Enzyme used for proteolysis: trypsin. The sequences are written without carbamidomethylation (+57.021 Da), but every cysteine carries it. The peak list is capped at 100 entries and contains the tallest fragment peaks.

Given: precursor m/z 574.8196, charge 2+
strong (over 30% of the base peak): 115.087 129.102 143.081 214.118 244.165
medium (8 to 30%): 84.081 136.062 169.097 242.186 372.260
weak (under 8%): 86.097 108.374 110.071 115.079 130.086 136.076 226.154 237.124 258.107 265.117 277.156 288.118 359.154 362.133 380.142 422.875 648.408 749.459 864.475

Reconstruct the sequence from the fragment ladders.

Precursor: m/z 574.8196; charge: 2+; neutral mass: 1147.625 Da.

y ions, from the C-terminus, starting at water plus a proton (19.018):
y2 244.165: +225.147 = possibly K + P
y3 372.260: +128.095 = K
y5 648.408: +276.148 = possibly L/I + Y
y6 749.459: +101.051 = T
y7 864.475: +115.016 = D
The last y ion falls 284.16 short of MH+, which corresponds to possibly Q + R

Reading from the N-terminal end, the b series starts at a proton (1.007):
b2 143.081: +142.074 = tentatively A + A
b3 214.118: +71.037 = A

b 214.118 plus y 864.475 differs from the neutral mass plus two protons by 71.05 = A

These singly charged ions give only part of the sequence: [142.074]AADT[276.148]K[225.147].

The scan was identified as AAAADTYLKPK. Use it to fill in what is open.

142.074 = AA (calculated 142.074)
276.148 = YL (calculated 276.147)
225.147 = PK (calculated 225.148)
Total: 1147.624 Da calculated, 1147.625 Da from the precursor.

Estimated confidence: 0.99
Ion assignments:
244.165  y2 +PK
372.260  y3 +K
648.408  y5 +YL
749.459  y6 +T
864.475  y7 +D
143.081  b2 +AA
214.118  b3 +A
129.102  y1-H2O
130.086  y1-NH3
226.154  y2-H2O
115.087  a2
237.124  int(TY-CO)
242.186  int(LK)
258.107  int(AAD)
265.117  int(TY)
277.156  int(YL)
288.118  int(ADT)
359.154  int(AADT)
362.133  int(DTY-H2O)
380.142  int(DTY)
84.081  imm. K-NH3
86.097  imm. L/I
136.076  imm. Y